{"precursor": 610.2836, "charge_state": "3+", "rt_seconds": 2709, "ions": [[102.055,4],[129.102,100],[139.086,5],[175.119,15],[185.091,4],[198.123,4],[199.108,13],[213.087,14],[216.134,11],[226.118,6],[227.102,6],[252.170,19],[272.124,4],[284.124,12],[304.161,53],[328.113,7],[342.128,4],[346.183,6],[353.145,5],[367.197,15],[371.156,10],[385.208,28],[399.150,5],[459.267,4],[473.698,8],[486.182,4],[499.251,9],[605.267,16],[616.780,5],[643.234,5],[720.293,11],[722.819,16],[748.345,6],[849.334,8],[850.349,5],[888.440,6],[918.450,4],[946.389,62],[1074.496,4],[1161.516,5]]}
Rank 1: [+27.9949]-IKDPDASKPEDWDER
Probability: 0.90
PTMs: formylation on the N-terminus
Chemical formula: C78H117N21O30
Calculated monoisotopic mass: 1827.8275 Da
Precursor error: +0.8 ppm
Backbone bonds with an ion: 9 of 14
Protein match: Calreticulin (CALR, P27797)
Protein's organism: Homo sapiens
Order not fixed by the main ion series: I1-D3, P4-D5, S7-K8, W12-D13
Annotated peaks: 102.055 immonium E; 175.119 y1; 185.091 internal DP-CO; 198.123 internal SK-H2O; 199.108 internal PE-CO; 213.087 internal DP; 216.134 internal SK; 227.102 internal PE; 252.170 b2-H2O; 284.124 internal PDA; 304.161 y2; 328.113 internal DPD; 342.128 internal PED; 367.197 b3-H2O; 371.156 internal PDAS; 385.208 b3; 399.150 internal DPDA; 473.698 y7 2+; 499.251 internal PDASK; 605.267 y4; 616.780 y10 2+; 643.234 internal PEDWD; 720.293 y5; 722.819 y12 2+; 849.334 y6; 946.389 y7; 1161.516 y9

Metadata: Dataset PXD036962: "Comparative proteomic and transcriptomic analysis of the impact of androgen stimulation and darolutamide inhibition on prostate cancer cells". The analysed material came from Homo sapiens. Sample conditions: strain: VCaP; material: prostate cancer cell line. The sample was digested using trypsin. Acquisition: HCD on Q Exactive Plus.